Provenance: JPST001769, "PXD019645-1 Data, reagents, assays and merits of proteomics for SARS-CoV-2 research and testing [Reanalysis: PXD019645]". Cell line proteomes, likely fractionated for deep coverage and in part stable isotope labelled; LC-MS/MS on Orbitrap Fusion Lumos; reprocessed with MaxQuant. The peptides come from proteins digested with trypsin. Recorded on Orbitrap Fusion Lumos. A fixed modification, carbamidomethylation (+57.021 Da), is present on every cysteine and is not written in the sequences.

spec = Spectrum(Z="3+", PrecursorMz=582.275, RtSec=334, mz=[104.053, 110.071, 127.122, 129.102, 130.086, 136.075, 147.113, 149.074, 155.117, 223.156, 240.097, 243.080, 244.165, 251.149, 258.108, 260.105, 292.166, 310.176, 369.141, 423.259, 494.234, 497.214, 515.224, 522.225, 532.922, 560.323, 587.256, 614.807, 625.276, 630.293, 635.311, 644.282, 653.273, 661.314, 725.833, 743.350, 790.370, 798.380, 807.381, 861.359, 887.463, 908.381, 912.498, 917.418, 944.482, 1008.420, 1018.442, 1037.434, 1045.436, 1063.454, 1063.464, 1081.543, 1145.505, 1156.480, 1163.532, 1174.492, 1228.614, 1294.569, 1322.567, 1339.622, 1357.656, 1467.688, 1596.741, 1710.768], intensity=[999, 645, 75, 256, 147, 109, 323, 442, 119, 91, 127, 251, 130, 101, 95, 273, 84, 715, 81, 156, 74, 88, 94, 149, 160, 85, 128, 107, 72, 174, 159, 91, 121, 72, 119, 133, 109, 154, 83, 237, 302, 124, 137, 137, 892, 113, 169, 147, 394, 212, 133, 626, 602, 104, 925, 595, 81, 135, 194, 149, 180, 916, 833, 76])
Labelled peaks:
147.11 → y1 +K
310.18 → y2 +Y
423.26 → y3 +I
560.32 → y4 +H
887.46 → y7 +PTE
944.48 → y8 +G
1081.54 → y9 +H
1228.61 → y10 +F
614.81 → y10(2+)
1357.66 → y11 +E
743.35 → y12(2+) +Q
807.38 → y13(2+) +Q
260.11 → b2 +MQ
1322.57 → b11
129.10 → y1-H2O
130.09 → y1-NH3
292.17 → y2-H2O
1339.62 → y11-H2O
1467.69 → y12-H2O
1596.74 → y13-NH3
798.38 → y13-H2O(2+)
243.08 → b2-NH3
653.27 → b11-NH3(2+)
1294.57 → a11
223.16 → HI-CO internal
240.10 → QE-H2O internal
251.15 → HI internal
258.11 → QE internal
104.05 → immonium M
110.07 → immonium H
136.08 → immonium Y
Candidate sequences:
* MQQEFHGPTEHIYK [almost certain, 99%]
Mods: none; Matched intensity: 59%; Bond coverage: 11 of 13; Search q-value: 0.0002; Neutral mass: 1743.803 Da; Order not shown by the fragments: P8-E10